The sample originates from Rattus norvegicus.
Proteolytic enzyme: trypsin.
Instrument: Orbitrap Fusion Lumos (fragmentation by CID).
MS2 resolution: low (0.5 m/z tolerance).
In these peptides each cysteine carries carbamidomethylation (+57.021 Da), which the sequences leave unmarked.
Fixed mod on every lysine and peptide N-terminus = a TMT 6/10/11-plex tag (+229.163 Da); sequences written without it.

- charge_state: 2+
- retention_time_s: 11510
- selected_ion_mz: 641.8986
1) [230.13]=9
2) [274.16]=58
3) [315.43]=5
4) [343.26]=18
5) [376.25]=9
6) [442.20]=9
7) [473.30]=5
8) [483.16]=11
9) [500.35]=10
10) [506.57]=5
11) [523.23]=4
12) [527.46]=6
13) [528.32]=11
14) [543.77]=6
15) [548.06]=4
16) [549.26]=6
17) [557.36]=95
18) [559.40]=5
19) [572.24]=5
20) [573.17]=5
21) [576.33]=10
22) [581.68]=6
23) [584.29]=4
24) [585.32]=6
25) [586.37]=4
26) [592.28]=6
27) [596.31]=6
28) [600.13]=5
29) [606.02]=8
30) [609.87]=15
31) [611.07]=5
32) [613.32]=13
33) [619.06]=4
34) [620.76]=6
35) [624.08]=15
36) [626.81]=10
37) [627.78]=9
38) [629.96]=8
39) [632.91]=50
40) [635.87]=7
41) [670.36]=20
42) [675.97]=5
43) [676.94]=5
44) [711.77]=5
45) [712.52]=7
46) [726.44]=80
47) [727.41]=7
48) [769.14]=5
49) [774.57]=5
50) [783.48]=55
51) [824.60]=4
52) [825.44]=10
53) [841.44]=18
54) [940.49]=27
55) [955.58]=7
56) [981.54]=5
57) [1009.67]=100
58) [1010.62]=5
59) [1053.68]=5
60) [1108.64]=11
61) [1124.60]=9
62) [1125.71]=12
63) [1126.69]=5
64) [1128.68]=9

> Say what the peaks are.
274.16 = y2 +VR, 500.35 = y4 +PE, 613.32 = y5 +L, 726.44 = y6 +I, 841.44 = y7 +D, 940.49 = y8 +V, 343.26 = b1 +L, 442.20 = b2 +V, 557.36 = b3 +D, 670.36 = b4 +I, 783.48 = b5 +L, 1009.67 = b7 +PE, 1108.64 = b8 +V, 483.16 = y4-17, 596.31 = y5-17, 981.54 = a7, 632.91 = prec-18^2, 727.41 = y6 M+1, 1010.62 = b7 M+1

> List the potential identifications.
LVDILPEVR [99%]

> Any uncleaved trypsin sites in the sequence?
Zero missed sites.